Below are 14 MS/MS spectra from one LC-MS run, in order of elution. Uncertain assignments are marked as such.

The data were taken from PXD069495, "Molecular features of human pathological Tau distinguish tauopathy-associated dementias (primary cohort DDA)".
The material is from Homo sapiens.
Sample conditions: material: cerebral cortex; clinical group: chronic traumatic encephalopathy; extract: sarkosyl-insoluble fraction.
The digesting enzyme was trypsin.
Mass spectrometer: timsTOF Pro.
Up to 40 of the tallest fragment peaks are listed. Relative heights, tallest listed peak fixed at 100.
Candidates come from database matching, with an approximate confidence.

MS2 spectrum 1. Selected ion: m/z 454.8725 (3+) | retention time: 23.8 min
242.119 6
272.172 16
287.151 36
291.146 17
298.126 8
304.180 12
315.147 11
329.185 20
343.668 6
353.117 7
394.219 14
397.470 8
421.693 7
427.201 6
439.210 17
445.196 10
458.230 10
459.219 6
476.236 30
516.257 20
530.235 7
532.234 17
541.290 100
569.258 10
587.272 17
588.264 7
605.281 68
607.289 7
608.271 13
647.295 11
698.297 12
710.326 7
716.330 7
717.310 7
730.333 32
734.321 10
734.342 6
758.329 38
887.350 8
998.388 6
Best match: FRPDME(-18.01)EEEAK
Match confidence: moderate
Other possibilities: FRPDMEE(-18.01)EEAK, very weak
Source protein: Proteasome subunit beta type-7 (PSMB7, Q99436); Organism: Homo sapiens; Neutral mass: 1361.596 Da
Annotation (top candidate):
mz,ion
605.281,y5
758.329,b6
287.151,b2-NH3
730.333,a6
476.236,y4
516.257,b4
329.185,y3-H2O
587.272,y5-H2O
608.271,y10²⁺
304.180,b2
698.297,y6-H2O
647.295,b5
315.147,b5-H2O²⁺
458.230,y4-H2O

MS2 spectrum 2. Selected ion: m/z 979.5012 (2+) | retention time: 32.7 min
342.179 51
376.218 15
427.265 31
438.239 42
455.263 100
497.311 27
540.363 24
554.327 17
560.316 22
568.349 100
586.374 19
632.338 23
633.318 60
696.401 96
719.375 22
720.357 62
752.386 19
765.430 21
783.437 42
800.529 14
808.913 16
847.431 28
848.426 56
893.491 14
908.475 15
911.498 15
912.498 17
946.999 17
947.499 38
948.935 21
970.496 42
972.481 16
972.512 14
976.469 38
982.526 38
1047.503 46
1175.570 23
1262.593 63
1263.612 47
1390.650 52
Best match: AAAQLLQSQAQQSGAQ(+0.98)QTK
Match confidence: weak
Other possibilities: AAAQLLQSQAQ(+0.98)QSGAQQTK, very weak; AAAQLLQSQAQQ(+0.98)SGAQQTK, very weak; AAAQLLQSQAQQSGAQQ(+0.98)TK, very weak
Source protein: Septin-11 (SEPTIN11, Q9NVA2); Organism: Homo sapiens; Neutral mass: 1956.988 Da
Annotation (top candidate):
mz,ion
568.349,b6
455.263,b5
696.401,b7
1262.593,y12
720.357,y7
633.318,y6
848.426,y8
1390.650,y13
342.179,b4
1047.503,y10
970.496,parent-H2O²⁺
783.437,b8
438.239,b5-NH3
976.469,y9
982.526,b10
427.265,a5
1175.570,y11
765.430,b8-H2O
752.386,y14²⁺
808.913,y15²⁺
911.498,b9
376.218,y3
908.475,y17²⁺
893.491,b9-H2O

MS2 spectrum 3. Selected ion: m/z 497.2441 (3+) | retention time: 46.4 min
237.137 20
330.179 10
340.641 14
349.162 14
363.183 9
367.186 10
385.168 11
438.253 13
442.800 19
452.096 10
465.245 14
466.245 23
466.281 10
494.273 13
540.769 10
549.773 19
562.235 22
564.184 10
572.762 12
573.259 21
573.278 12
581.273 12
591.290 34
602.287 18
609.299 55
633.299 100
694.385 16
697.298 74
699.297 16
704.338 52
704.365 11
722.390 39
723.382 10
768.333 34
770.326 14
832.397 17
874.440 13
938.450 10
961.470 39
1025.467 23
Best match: DIVHSGLAYT(-18.01)M(+15.99)ER
Match confidence: very weak
Other possibilities: DIVHSGLAYTM(+15.99)E(-18.01)R, very weak
Neutral mass: 1488.710 Da
Annotation (top candidate):
mz,ion
633.299,y5-CH4SO
697.298,y5
609.299,b6
704.338,y6-CH4SO
961.470,y9-CH4SO
722.390,b7
768.333,y6
591.290,b6-H2O
1025.467,y9
573.259,y10-NH3²⁺
694.385,a7
340.641,y5-NH3²⁺
465.245,b4
874.440,y8-CH4SO
572.762,y10-H2O²⁺
704.365,b7-H2O
938.450,y8

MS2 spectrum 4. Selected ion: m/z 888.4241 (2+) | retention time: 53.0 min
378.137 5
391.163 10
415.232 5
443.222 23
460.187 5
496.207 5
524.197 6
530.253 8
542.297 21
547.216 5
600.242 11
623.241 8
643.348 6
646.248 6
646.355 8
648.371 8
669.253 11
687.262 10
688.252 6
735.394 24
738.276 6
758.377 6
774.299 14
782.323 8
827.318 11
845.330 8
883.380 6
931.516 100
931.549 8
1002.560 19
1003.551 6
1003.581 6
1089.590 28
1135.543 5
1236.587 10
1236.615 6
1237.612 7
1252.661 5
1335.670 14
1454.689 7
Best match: SAYSS(+27.99)YSAPVSSSLSVR
Match confidence: very weak
Other possibilities: (+27.99)-SAYSSYSAPVSSSLSVR, very weak
Neutral mass: 1774.834 Da
Annotation (top candidate):
mz,ion
931.516,y9
1089.590,y11
735.394,y7
1002.560,y10
774.299,b7
669.253,b6-H2O
827.318,b8-H2O
391.163,b4-H2O
687.262,b6
845.330,b8
648.371,y6
1454.689,y14
524.197,b5
496.207,a5
1252.661,y12

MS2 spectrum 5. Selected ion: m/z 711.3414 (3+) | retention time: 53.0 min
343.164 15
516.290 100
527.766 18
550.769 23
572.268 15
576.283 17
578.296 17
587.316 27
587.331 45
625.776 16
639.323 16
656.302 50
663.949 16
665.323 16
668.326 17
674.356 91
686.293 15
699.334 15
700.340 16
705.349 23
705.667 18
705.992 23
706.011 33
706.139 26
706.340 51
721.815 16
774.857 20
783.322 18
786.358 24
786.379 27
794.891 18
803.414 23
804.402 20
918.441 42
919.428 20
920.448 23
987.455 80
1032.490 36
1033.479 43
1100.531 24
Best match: LTGFHETSNIND(-18.01)FSAGVANR
Match confidence: very weak
Neutral mass: 2131.002 Da
Annotation:
mz,ion
516.290,y5
674.356,y7
987.455,b9
656.302,b12²⁺
587.331,y6
918.441,y9
1032.490,y10
786.379,b7
1100.531,b10
550.769,b10²⁺
705.349,parent-H2O³⁺
803.414,y8-H2O
804.402,y8-NH3
705.667,parent-NH3³⁺
665.323,y13-NH3²⁺
343.164,b6²⁺

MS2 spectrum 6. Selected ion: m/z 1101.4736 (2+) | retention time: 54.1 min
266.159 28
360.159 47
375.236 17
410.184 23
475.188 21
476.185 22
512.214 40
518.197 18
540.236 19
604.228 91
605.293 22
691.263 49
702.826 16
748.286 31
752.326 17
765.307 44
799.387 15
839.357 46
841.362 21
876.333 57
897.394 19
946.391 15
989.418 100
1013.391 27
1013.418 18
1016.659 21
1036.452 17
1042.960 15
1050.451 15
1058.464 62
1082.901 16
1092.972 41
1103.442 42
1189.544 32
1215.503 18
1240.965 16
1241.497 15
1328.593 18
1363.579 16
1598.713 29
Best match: (+27.99)-MTVDESGQLISC(+71.04)SM(+15.99)DDTVR
Match confidence: strong
Chemical formula: C86H144N24O37S3; Calculated monoisotopic mass: 2200.9286 Da; Share of listed intensity explained: 54%; Cleavages seen: 12 of 18; Source protein: WD repeat-containing protein 1 (WDR1, O75083); Organism: Homo sapiens; Neutral mass: 2200.933 Da
Annotation:
mz,ion
989.418,b9
604.228,b5
876.333,b8
691.263,b6
360.159,b3
839.357,y7
1092.972,parent-NH3²⁺
1189.544,b11
748.286,b7
1598.713,y14
1013.391,y8
605.293,y5
475.188,b4
752.326,y6
375.236,y3
1363.579,b12

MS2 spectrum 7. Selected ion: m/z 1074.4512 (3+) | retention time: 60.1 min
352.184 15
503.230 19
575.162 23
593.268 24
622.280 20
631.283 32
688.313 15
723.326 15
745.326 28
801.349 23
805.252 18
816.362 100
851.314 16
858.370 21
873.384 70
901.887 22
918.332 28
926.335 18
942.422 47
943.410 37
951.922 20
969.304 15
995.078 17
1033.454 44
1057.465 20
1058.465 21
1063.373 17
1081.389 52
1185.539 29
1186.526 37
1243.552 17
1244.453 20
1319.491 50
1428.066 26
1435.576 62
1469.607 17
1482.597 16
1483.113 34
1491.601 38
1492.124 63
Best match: FPSGNQGGAGPSQGSGGGTGGSVYTEDNDDDLYG at M+1
Match confidence: strong
Chemical formula: C132H190N38O57; Calculated monoisotopic mass: 3219.3137 Da; Share of listed intensity explained: 35%; Cleavages seen: 11 of 33; Source protein: Transitional endoplasmic reticulum ATPase (VCP, P55072); Organism: Homo sapiens; Neutral mass: 3220.332 Da (M+1 peak)
Annotation:
mz,ion
816.362,b9
873.384,b10
1319.491,y11
631.283,b6
1185.539,b13
745.326,b8
1058.465,b12 13C
1057.465,b12
503.230,b5
926.335,y8
688.313,b7
352.184,y3

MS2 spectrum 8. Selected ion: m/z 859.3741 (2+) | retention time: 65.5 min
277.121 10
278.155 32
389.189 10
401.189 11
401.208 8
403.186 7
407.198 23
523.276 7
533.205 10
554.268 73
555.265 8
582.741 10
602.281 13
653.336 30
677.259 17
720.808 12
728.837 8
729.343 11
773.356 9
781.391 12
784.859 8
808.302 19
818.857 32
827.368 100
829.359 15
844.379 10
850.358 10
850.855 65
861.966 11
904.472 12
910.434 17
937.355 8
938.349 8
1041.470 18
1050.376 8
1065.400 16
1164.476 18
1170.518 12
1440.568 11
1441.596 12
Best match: (+27.99)-KMEMEMEQVFEMK
Match confidence: weak
Neutral mass: 1716.734 Da
Annotation:
mz,ion
554.268,y4
850.855,parent-NH3²⁺
278.155,y2
653.336,y5
407.198,y3
808.302,b6
1164.476,b9
1041.470,y8
910.434,y7
677.259,b5
1065.400,b8
1170.518,y9
781.391,y6
720.808,b11²⁺
1440.568,b11
582.741,b9²⁺
533.205,b8²⁺
850.358,parent-H2O²⁺
277.121,FE internal
389.189,a3
937.355,b7

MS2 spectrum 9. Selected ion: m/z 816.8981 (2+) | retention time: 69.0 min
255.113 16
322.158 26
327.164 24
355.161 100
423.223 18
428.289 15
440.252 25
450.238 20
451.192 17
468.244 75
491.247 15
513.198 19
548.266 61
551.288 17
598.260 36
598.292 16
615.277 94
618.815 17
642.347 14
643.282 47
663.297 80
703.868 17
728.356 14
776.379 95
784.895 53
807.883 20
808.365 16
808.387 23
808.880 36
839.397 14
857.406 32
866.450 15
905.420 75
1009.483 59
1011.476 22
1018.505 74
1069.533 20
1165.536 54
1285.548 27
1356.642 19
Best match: no reliable match
Neutral mass: 1631.782 Da

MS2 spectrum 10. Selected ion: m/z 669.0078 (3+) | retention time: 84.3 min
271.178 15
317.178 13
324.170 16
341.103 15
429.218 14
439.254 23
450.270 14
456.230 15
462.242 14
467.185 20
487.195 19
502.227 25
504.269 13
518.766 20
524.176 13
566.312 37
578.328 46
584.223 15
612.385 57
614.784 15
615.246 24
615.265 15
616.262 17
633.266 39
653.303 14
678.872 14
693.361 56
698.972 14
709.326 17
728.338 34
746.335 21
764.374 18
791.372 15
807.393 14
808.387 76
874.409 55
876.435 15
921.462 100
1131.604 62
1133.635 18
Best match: AGGSASAMLQPLLDN(+0.98)QVGFK
Match confidence: strong
Chemical formula: C87H141N23O29S; Calculated monoisotopic mass: 2003.9986 Da; Share of listed intensity explained: 57%; Cleavages seen: 8 of 19; Source protein: Proteasome subunit beta type-1 (PSMB1, P20618); Organism: Homo sapiens; Neutral mass: 2004.002 Da
Annotation:
mz,ion
921.462,y8
808.387,y7
1131.604,y10
693.361,y6
874.409,b10
578.328,y5
633.266,b8
566.312,y10²⁺
728.338,b9-H2O
502.227,b7
615.246,b8-H2O
439.254,PLLD internal
791.372,y7-NH3
450.270,y4

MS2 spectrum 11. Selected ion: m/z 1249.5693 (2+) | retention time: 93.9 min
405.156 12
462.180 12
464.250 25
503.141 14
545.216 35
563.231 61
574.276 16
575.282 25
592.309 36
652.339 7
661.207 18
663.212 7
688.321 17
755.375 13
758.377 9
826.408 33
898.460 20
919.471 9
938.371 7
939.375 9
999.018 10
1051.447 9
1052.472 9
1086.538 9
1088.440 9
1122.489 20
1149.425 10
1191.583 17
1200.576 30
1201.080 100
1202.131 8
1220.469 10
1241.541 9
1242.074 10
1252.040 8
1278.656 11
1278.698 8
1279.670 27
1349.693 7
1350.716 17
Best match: T(+79.97)FC(+71.04)GTPDYIAPEIIAYQPYGK
Match confidence: moderate
Other possibilities: TFC(+71.04)GT(+79.97)PDYIAPEIIAYQPYGK, very weak
Neutral mass: 2497.124 Da
Annotation (top candidate):
mz,ion
563.231,b5-H3PO4
592.309,y5
826.408,y7
1200.576,parent-H3PO4²⁺
464.250,y4
575.282,y5-NH3
1122.489,b10-H3PO4
661.207,b5
503.141,b3
755.375,y6
405.156,b3-H3PO4
462.180,b4-H3PO4
1278.656,y11
1149.425,b9
1220.469,b10
1051.447,b9-H3PO4
919.471,y16²⁺
938.371,b8-H3PO4
1349.693,y12

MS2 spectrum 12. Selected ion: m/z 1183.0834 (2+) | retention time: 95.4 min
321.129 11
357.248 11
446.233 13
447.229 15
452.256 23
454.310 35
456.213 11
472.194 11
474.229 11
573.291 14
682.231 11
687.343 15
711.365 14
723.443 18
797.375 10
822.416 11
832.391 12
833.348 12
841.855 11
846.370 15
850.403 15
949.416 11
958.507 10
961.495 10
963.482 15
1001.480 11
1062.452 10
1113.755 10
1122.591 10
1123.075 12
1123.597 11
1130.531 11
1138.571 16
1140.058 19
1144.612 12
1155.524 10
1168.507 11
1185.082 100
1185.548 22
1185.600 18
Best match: unidentified
Neutral mass: 2364.152 Da

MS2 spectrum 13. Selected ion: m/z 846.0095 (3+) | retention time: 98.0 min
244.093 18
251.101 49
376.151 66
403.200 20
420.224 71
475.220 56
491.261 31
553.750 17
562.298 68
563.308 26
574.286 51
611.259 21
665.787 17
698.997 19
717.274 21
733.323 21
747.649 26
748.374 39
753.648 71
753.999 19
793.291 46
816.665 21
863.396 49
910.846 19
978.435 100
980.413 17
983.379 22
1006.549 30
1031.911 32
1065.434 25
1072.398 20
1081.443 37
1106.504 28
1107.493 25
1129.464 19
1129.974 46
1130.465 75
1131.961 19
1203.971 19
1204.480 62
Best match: DYPVVSIEDPFDQDDWAAWSK with an iron(III) ion in place of three protons (+52.911 Da); the site is not settled
Match confidence: strong
Source protein: Gamma-enolase (ENO2, P09104); Organism: Homo sapiens; Neutral mass: 2535.007 Da
Annotation:
mz,ion
978.435,y8
420.224,y3
562.298,y5
376.151,b3
1204.480,y10-NH3
475.220,b4
574.286,b5
251.101,a2
863.396,y7
1129.974,y19²⁺ 13C
748.374,y6
491.261,y4
1106.504,y9
733.323,y12²⁺
611.259,y10²⁺
403.200,y3-NH3
1129.464,y19²⁺
244.093,DQ internal
553.750,y9²⁺

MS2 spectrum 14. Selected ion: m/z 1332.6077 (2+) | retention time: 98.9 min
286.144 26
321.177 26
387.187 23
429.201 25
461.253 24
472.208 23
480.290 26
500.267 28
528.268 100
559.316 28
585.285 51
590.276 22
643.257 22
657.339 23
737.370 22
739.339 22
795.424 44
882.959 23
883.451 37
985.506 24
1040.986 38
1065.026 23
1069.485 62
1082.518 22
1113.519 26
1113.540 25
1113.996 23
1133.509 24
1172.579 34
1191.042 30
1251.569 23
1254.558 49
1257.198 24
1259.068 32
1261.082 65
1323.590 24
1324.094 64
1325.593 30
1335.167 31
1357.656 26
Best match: GVEIEGPLSTETNW(+31.99)DIAHMISGFE
Match confidence: very weak
Other possibilities: GVEIEGPLSTETNWDIAHM(+31.99)ISGFE, very weak
Neutral mass: 2663.201 Da
Annotation (top candidate):
mz,ion
528.268,b5
1324.094,parent-NH3²⁺
585.285,b6
1254.558,y22²⁺
795.424,b8
1259.068,b23²⁺
500.267,a5
1113.519,b20²⁺
286.144,b3
1133.509,y20²⁺
1323.590,parent-H2O²⁺